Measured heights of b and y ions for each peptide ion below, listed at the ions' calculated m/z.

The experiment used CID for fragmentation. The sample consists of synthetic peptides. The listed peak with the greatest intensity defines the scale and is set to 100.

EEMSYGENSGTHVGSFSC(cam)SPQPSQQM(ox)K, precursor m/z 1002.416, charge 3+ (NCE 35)
367.679 6 y6^2+
390.133 2 b3
422.207 3 y3
477.165 2 b4
480.234 18 y8^2+
523.750 8 y9^2+
550.265 4 y4
603.766 22 y10^2+
637.297 6 y5
640.228 7 b5
647.282 7 y11^2+
697.250 5 b6
711.286 4 b13^2+
720.816 3 y12^2+
734.350 100 y6
764.332 11 y13^2+
783.312 4 b15^2+
792.843 6 y14^2+
826.292 6 b7
842.377 10 y15^2+
856.846 3 b16^2+
862.409 3 y7
900.362 11 b17^2+
910.906 15 y16^2+
940.335 5 b8
959.461 53 y8
961.430 12 y17^2+
980.378 22 b18^2+
989.941 26 y18^2+
1023.894 8 b19^2+
1027.367 15 b9
1033.457 23 y19^2+
1046.494 16 y9
1072.420 4 b20^2+
1090.478 27 y20^2+
1136.449 70 b21^2+
1155.000 8 y21^2+
1183.510 79 y22^2+
1184.976 48 b22^2+
1185.436 6 b11
1206.524 3 y10
1228.492 4 b23^2+
1265.042 33 y23^2+
1293.556 22 y11
1322.495 3 b12
1356.551 11 b25^2+
1374.078 21 y25^2+
1421.564 8 b13
1430.068 2 b26^2+
1440.625 2 y12
1478.585 4 b14
1527.657 2 y13
1565.617 3 b15

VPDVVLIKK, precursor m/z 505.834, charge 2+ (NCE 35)
197.128 2 b2
275.208 3 y2
312.155 4 b3
388.292 2 y3
407.773 6 y7^2+
411.224 4 b4
456.300 100 y8^2+
600.444 7 y5
623.376 2 b6
699.513 5 y6
736.460 4 b7
814.540 11 y7
864.555 3 b8
911.592 5 y8

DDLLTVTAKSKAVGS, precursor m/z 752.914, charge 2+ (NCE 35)
231.061 2 b2
262.140 1 y3
333.177 2 y4
344.145 45 b3
424.745 2 y9^2+
457.229 18 b4
461.272 8 y5
474.280 3 y10^2+
479.266 1 b9^2+
522.782 4 b10^2+
524.803 23 y11^2+
548.304 29 y6
558.277 27 b5
581.346 25 y12^2+
586.830 11 b11^2+
622.348 22 b12^2+
637.888 43 y13^2+
657.345 10 b6
671.882 47 b13^2+
676.399 31 y7
695.401 14 y14^2+
700.393 38 b14^2+
758.393 8 b7
829.430 6 b8
848.484 100 y9
947.552 48 y10
957.525 2 b9
1044.557 9 b10
1048.600 65 y11
1161.684 9 y12
1172.652 17 b11
1243.689 10 b12
1342.758 2 b13

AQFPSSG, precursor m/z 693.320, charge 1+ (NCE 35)
347.156 100 y4
444.224 1 b4
494.225 82 y5
531.256 5 b5
618.288 30 b6

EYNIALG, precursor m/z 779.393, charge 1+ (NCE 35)
407.156 6 b3
487.287 1 y5
520.240 13 b4
591.277 35 b5
704.361 100 b6

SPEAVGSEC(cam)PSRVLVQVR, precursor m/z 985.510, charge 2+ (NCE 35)
314.135 3 b3
385.172 12 b4
402.246 8 y3
484.240 8 b5
501.314 6 y4
527.330 3 y9^2+
541.262 4 b6
607.345 51 y10^2+
614.398 10 y5
628.294 1 b7
629.280 1 b12^2+
671.867 5 y11^2+
678.814 3 b13^2+
713.467 14 y6
715.383 6 y12^2+
735.356 7 b14^2+
743.893 10 y13^2+
757.336 8 b8
784.891 9 b15^2+
793.428 7 y14^2+
828.946 100 y15^2+
848.920 2 b16^2+
869.568 2 y7
893.467 36 y16^2+
898.454 4 b17^2+
917.367 4 b9
941.994 8 y17^2+
956.600 6 y8
1053.653 6 y9
1213.683 13 y10
1257.553 4 b12
1356.621 4 b13
1469.705 38 b14
1486.779 3 y13
1568.774 15 b15
1585.848 1 y14
1696.832 5 b16
1795.901 19 b17

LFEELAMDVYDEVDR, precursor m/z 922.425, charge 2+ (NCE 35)
261.160 1 b2
290.146 7 y2
389.214 13 y3
390.202 9 b3
518.257 16 y4
519.245 21 b4
571.245 1 y9^2+
606.764 1 y10^2+
632.329 17 b5
633.284 52 y5
703.366 42 b6
727.827 3 y12^2+
792.348 18 y13^2+
796.347 83 y6
834.407 39 b7
865.883 5 y14^2+
895.416 44 y7
949.434 17 b8
1010.443 100 y8
1048.502 43 b9
1141.483 99 y9
1211.565 22 b10
1212.520 90 y10
1325.604 18 y11
1326.592 21 b11
1454.647 8 y12
1455.635 17 b12
1554.703 8 b13
1583.689 7 y13
1669.730 6 b14

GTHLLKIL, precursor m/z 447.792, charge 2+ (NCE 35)
132.102 4 y1
205.113 3 b4^2+
243.686 2 y4^2+
245.186 18 y2
261.655 2 b5^2+
296.135 15 b3
300.228 1 y5^2+
325.703 6 b6^2+
368.758 100 y6^2+
373.281 42 y3
382.245 68 b7^2+
409.219 35 b4
419.281 31 y7^2+
486.365 20 y4
522.303 27 b5
599.449 18 y5
650.398 23 b6
736.508 3 y6
763.482 20 b7

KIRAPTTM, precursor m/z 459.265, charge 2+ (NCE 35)
150.058 14 y1
251.106 24 y2
334.216 12 b6^2+
352.154 3 y3
384.740 100 b7^2+
395.218 2 y7^2+
398.287 14 b3
449.206 28 y4
469.325 5 b4
520.244 7 y5
566.377 3 b5
667.425 12 b6
676.345 26 y6
768.473 14 b7
789.429 33 y7

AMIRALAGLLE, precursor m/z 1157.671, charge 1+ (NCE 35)
472.270 20 b4
543.307 8 b5
615.371 1 y6
656.391 11 b6
727.428 13 b7
784.450 15 b8
842.509 5 y8
897.534 44 b9
955.594 13 y9
1010.618 100 b10
1086.634 5 y10

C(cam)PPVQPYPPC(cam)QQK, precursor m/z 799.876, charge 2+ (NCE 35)
258.091 1 b2
355.143 4 b3
379.187 2 y6^2+
454.212 14 b4
563.261 2 y4
573.274 3 y9^2+
582.270 32 b5
660.313 5 y5
671.335 33 y11^2+
679.323 2 b6
719.861 10 y12^2+
757.366 64 y6
842.387 31 b7
920.429 3 y7
1017.482 100 y8
1145.541 12 y9
1196.523 2 b10
1244.609 1 y10
1324.581 2 b11
1341.662 16 y11
1452.640 2 b12

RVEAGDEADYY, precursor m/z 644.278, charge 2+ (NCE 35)
182.081 1 y1
345.145 15 y2
385.219 5 b3
414.696 2 b8^2+
456.257 2 b4
460.171 4 y3
472.209 9 b9^2+
513.278 4 b5
531.209 9 y4
553.741 100 b10^2+
628.305 4 b6
660.251 1 y5
757.348 10 b7
828.385 13 b8
832.300 1 y7
903.337 3 y8
943.412 58 b9
1032.379 2 y9
1106.475 39 b10

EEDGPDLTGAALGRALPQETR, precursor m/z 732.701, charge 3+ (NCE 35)
315.664 3 y5^2+
485.775 2 y8^2+
514.286 9 y9^2+
570.828 8 y10^2+
606.346 6 y11^2+
630.321 30 y5
641.865 5 y12^2+
670.376 44 y13^2+
720.900 100 y14^2+
743.405 2 y6
756.305 1 b7
777.442 26 y15^2+
783.892 2 b16^2+
814.442 2 y7
834.955 5 y16^2+
883.481 26 y17^2+
911.992 13 y18^2+
960.969 1 b19^2+
969.506 26 y19^2+
970.543 6 y8